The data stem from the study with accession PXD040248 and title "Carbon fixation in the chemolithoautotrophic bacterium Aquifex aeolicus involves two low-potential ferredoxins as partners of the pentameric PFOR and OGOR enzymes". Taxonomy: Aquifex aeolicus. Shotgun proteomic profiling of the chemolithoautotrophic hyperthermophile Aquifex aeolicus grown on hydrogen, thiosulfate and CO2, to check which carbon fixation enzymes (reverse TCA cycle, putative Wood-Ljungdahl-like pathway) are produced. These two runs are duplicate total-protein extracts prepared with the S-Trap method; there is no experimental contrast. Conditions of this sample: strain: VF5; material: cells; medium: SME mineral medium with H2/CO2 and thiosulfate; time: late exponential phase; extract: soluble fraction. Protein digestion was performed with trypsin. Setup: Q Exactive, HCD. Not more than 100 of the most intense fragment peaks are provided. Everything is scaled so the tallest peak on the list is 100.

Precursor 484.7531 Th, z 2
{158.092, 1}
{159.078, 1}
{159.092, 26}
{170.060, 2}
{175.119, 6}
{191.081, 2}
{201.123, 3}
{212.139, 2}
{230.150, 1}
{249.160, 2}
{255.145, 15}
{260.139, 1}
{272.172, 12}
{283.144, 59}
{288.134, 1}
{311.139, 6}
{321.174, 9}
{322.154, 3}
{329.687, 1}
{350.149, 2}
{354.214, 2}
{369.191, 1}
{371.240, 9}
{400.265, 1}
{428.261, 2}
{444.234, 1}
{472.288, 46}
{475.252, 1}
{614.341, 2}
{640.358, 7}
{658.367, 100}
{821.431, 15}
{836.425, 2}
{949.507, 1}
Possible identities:
- FYWTVPR | near certain, 99%
Mass error: +0.1 ppm | Matched intensity: 93% | Protein match: Flavin-dependent thymidylate synthase (thyX, O66883) | Residues whose order the peaks leave open: none
Ions assigned: 158.09 y1-NH3; 159.09 Imm-W; 175.12 y1; 201.12 internal-TV; 255.15 y2-NH3; 260.14 internal-WT-CO; 272.17 y2; 283.14 a2; 288.13 internal-WT; 311.14 b2; 321.17 y5-NH3²⁺; 322.15 internal-YW-CO; 329.69 y5²⁺; 350.15 internal-YW; 354.21 y3-NH3; 371.24 y3; 472.29 y4; 640.36 y5-H2O; 658.37 y5; 821.43 y6